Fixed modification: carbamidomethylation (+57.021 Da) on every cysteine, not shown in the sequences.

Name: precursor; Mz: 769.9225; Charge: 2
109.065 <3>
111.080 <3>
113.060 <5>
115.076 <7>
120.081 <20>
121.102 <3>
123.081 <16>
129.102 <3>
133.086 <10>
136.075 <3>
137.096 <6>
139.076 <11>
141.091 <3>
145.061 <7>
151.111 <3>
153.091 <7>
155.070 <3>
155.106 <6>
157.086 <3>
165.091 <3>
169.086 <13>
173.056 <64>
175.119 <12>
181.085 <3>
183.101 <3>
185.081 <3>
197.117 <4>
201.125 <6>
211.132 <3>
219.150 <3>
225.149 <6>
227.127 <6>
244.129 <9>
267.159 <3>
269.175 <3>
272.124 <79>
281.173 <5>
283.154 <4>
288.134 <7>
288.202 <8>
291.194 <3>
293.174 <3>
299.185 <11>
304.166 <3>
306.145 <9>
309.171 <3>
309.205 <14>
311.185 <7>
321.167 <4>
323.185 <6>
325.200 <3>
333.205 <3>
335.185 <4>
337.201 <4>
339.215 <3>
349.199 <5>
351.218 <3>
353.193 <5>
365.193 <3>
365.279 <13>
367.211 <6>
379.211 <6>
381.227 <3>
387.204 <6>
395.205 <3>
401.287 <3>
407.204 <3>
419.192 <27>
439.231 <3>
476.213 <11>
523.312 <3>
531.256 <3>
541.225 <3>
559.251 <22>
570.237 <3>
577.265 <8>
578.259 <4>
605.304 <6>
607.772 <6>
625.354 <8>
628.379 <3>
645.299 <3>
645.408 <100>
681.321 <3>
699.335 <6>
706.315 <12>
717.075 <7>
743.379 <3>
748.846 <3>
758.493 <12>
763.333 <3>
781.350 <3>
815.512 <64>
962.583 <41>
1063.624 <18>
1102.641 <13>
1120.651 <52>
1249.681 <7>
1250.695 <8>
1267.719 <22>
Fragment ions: 175.119 -> y1 +R; 288.202 -> y2 +L; 401.287 -> y3 +L; 645.408 -> y5 +PF; 758.493 -> y6 +I; 815.512 -> y7 +G; 962.583 -> y8 +F; 1063.624 -> y9 +T; 1120.651 -> y10 +G; 1267.719 -> y11 +F; 173.056 -> b1 +[+43.0058]-E; 272.124 -> b2 +V; 419.192 -> b3 +F; 476.213 -> b4 +G; 577.265 -> b5 +T; 781.350 -> b7 +FG; 628.379 -> y5-NH3; 523.312 -> y9-H2O 2+; 1102.641 -> y10-H2O; 1250.695 -> y11-NH3; 625.354 -> y11-H2O 2+; 559.251 -> b5-H2O; 706.315 -> b6-H2O; 763.333 -> b7-H2O; 145.061 -> a1; 244.129 -> a2; 288.134 -> int(FGT-H2O); 304.166 -> int(VFG); 306.145 -> int(FGT); 120.081 -> immonium F
Interpretation: [+43.0058]-EVFGTFGIPFLLR (high, 99%)
Modified residues: carbamylation on the N-terminus | Formula: C75H111N17O18 | Calculated monoisotopic mass: 1537.8293 Da | Precursor error: +0.7 ppm | Matched intensity: 66% | Cleavages seen: 11 of 12 | From protein: Ubiquitin carboxyl-terminal hydrolase 7 (USP7, Q93009) | Location: 998-1010 | Protein's organism: Homo sapiens | Precursor neutral mass: 1537.830 Da

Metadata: The sample was sourced from Homo sapiens. Recorded for this sample: strain: U2OS; treatment: hydroxyurea; time: 2 h; extract: His10-SUMO-2 conjugate purification (denaturing). Enzymatic digestion was performed using trypsin. Precursor fragmentation: HCD.